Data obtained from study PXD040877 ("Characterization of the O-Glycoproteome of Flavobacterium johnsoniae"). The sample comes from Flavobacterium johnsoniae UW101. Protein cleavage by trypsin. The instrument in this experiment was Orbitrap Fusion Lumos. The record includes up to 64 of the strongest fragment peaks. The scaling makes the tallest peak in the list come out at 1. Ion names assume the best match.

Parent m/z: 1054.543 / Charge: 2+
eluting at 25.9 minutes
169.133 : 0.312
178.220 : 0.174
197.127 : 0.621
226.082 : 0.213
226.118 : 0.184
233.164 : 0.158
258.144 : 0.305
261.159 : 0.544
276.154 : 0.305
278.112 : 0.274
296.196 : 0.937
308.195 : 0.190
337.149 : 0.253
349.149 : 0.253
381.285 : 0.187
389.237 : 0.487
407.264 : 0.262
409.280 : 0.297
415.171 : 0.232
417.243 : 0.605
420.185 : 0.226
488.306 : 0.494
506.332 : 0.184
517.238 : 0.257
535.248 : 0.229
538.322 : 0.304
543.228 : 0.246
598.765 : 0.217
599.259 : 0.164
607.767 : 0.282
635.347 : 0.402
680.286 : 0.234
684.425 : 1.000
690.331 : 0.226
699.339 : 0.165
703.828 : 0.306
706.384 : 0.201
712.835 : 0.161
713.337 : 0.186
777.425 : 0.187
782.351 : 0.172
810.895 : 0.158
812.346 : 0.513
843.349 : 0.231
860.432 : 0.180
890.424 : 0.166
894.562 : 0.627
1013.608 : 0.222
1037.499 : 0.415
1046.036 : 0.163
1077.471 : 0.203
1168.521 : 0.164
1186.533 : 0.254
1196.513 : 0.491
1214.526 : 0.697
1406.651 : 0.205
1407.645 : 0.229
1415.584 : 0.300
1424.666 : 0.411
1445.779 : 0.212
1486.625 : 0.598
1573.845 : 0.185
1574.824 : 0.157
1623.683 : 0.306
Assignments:
- 276.154: y2 +EK
- 389.237: y3 +L
- 488.306: y4 +V
- 684.425: y6 +PV
- 894.562: y8 +PL
- 1445.779: y12
- 1573.845: y14 +GA
- 535.248: b4
- 1077.471: b9
- 1214.526: b10 +H
- 607.767: b10²⁺
- 1424.666: b12 +PL
- 712.835: b12²⁺
- 810.895: b14²⁺ +PV
- 860.432: b15²⁺ +V
- 258.144: y2-H2O
- 1013.608: y9-H2O
- 226.082: b2-H2O
- 517.238: b4-H2O
- 782.351: b7-H2O
- 1196.513: b10-H2O
- 598.765: b10-H2O²⁺
- 599.259: b10-NH3²⁺
- 1406.651: b12-H2O
- 1407.645: b12-NH3
- 703.828: b12-H2O²⁺
- 1186.533: a10
- 1046.036: precursor-NH3²⁺
- 169.133: internal PV-CO
- 197.127: internal PV
- 278.112: internal NY
- 296.196: internal PVV
- 308.195: internal PLP
- 407.264: internal PLPV
- 409.280: internal LPVV
- 415.171: internal HNY
- 506.332: internal PLPVV
- 538.322: internal PVVLE
- 713.337: b12²⁺+i
Interpretation: ENKYGAHNYHPLPVVLEK
Est. probability: 0.90
Next best: -
Modified residues: none
Elemental formula: C97H146N26O27
Share of listed intensity explained: 64%
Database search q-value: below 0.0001
Taxon: Flavobacterium johnsoniae